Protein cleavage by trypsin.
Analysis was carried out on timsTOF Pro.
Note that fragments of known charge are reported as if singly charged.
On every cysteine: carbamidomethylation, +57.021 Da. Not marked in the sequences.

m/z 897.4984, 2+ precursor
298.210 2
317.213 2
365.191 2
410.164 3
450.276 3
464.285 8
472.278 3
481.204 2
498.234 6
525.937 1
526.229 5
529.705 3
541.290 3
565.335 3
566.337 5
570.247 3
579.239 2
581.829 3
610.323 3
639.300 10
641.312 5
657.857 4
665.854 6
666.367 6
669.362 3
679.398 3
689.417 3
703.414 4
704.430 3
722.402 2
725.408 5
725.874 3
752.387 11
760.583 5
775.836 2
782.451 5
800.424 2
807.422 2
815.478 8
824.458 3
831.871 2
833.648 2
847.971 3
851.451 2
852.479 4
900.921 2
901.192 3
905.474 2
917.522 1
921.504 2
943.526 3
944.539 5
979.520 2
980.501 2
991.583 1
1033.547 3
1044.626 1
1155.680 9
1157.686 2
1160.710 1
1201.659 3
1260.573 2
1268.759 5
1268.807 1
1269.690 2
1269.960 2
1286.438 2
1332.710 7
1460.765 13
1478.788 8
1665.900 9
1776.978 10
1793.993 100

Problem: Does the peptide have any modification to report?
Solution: Negative.

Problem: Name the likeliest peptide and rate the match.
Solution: TESAHLIVQHLTFLGK, near certain

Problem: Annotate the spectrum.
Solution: y3 (317.213) | int(VQH) (365.191) | y4 (464.285) | y8^2 (472.278) | b5 (526.229) | y5 (565.335) | b6 (639.300) | b12^2 (665.854) | y12^2 (703.414) | b7 (752.387) | y14^2 (782.451) | y7 (815.478) | b15^2 (824.458) | b8 (851.451) | y8 (943.526) | b9 (979.520) | y10 (1155.680) | y11 (1268.759) | b13-NH3 (1460.765)

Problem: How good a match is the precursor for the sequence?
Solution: theoretical_mz=897.4991; error=-0.7 ppm.

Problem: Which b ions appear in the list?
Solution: b5, b6, b7, b8, b9, b12 and b15.